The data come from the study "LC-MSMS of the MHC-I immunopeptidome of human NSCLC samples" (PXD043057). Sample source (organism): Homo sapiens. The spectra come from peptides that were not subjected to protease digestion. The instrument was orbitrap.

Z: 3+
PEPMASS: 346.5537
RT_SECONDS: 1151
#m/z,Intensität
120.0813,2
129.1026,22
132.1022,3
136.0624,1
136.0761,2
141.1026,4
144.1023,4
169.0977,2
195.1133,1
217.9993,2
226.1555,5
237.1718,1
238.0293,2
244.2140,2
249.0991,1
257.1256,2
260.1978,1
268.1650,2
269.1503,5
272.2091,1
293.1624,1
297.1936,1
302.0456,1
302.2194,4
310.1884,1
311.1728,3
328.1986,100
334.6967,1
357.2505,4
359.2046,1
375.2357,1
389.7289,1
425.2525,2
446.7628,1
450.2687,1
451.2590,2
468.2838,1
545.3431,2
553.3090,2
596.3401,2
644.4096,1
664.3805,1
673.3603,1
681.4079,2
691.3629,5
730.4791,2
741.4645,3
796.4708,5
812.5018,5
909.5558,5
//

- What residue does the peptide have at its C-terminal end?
  Leucine or isoleucine, symbol L/I.

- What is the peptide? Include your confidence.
  * KPAKQQPKL (confidence 99%)

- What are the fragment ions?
  132.1022 y1, 226.1555 b2, 260.1978 y2, 297.1936 b3, 357.2505 y3, 446.7628 y8-NH3(2+), 468.2838 y4-NH3, 596.3401 y5-NH3, 664.3805 b6-NH3, 681.4079 b6, 741.4645 y6, 812.5018 y7, 909.5558 y8

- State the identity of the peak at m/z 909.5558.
  Assignment for m/z 909.5558: y8, i.e. the last 8 residues (PAKQQPKL), charge 1+.

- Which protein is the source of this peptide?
  YTH domain-containing family protein 2 (YTHDF2, Q9Y5A9), residues 245 to 253.

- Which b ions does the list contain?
  b2, b3 and b6.

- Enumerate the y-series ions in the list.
  y1, y2, y3, y6, y7 and y8.